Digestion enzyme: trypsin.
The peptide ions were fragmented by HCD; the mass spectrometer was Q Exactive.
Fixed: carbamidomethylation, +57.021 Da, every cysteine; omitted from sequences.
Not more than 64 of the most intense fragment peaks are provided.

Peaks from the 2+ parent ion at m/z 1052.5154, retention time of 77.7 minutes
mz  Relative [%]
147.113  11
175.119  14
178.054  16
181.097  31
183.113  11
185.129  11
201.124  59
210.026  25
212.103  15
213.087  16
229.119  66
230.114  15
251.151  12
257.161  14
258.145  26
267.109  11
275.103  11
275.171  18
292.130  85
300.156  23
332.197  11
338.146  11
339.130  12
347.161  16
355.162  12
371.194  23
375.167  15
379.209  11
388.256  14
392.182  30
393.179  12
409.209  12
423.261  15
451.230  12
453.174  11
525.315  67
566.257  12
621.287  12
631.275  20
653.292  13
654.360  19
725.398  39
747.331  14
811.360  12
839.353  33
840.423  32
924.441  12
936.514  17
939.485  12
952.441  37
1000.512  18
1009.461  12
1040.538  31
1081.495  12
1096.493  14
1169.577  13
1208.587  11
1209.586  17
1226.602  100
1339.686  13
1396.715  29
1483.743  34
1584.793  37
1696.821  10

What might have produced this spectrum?
DLYQTSGIGETVDAEHIQK, 0.99

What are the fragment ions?
y1 at 147.113, y2 at 275.171, y3 at 388.256, y4 at 525.315, y5 at 654.360, y6 at 725.398, y7 at 840.423, y8 at 939.485, y9 at 1040.538, y10 at 1169.577, y11 at 1226.602, y12 at 1339.686, y13 at 1396.715, y14 at 1483.743, y15 at 1584.793, b2 at 229.119, b3 at 392.182, b5 at 621.287, y2-H2O at 257.161, y2-NH3 at 258.145, y11-H2O at 1208.587, y11-NH3 at 1209.586, b7-H2O at 747.331, a2 at 201.124, internal QT-H2O at 212.103, internal QT at 230.114, internal HI at 251.151, internal EH at 267.109, internal YQ at 292.130, internal IGE at 300.156, internal AEH at 338.146, internal YQT-H2O at 375.167, internal HIQ at 379.209, internal YQT at 393.179, internal AEHI at 451.230, internal DAEH at 453.174

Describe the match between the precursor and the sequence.
Against the calculated m/z of 1052.5133, the error is +2.0 ppm.

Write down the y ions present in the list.
y1, y2, y3, y4, y5, y6, y7, y8, y9, y10, y11, y12, y13, y14 and y15.

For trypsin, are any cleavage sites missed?
None present.

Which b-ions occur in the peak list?
b2, b3 and b5.